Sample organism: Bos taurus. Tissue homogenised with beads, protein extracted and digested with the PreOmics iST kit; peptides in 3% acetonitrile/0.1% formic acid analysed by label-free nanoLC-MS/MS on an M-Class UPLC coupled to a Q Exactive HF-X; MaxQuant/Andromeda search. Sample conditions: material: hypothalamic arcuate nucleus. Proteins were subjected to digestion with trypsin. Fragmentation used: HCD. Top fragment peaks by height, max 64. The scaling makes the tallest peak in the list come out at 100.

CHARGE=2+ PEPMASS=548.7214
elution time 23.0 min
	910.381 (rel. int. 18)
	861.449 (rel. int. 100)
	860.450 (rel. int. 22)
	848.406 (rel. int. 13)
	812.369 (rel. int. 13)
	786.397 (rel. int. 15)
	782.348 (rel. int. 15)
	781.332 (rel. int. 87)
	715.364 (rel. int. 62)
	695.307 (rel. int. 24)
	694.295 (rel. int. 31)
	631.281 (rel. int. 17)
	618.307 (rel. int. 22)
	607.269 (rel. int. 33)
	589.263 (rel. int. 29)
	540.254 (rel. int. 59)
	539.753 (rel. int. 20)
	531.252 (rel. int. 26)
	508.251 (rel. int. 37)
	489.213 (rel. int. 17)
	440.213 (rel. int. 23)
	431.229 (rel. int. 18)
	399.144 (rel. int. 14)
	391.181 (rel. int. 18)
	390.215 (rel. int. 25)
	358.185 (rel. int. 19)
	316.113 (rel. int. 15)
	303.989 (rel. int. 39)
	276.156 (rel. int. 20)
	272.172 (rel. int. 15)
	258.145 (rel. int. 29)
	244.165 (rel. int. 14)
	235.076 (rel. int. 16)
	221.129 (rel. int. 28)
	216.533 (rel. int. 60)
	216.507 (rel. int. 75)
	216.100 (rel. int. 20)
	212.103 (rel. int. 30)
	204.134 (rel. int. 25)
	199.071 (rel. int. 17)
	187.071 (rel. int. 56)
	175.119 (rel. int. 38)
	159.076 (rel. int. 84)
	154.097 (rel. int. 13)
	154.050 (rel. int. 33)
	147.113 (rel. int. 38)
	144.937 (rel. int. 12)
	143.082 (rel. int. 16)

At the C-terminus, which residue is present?
Lysine, i.e. K.

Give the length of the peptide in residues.
Residue count: 10.

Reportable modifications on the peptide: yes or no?
Yes, report carbamidomethylation on C7.

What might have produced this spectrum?
DAESSGC[Carbamidomethyl]WGK (prob. 99%)

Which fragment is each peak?
147.113 = y1 | 204.134 = y2 | 390.215 = y3 | 607.269 = y5 | 694.295 = y6 | 781.332 = y7 | 910.381 = y8 | 187.071 = b2 | 316.113 = b3 | 159.076 = a2
Probably mixed in: VTHETSAHEGQTEAPNIDEK, 4+, precursor 549.01. Ions: 276.156 = y2 | 391.181 = y3 | 618.307 = y5 | 715.364 = y6 | 786.397 = y7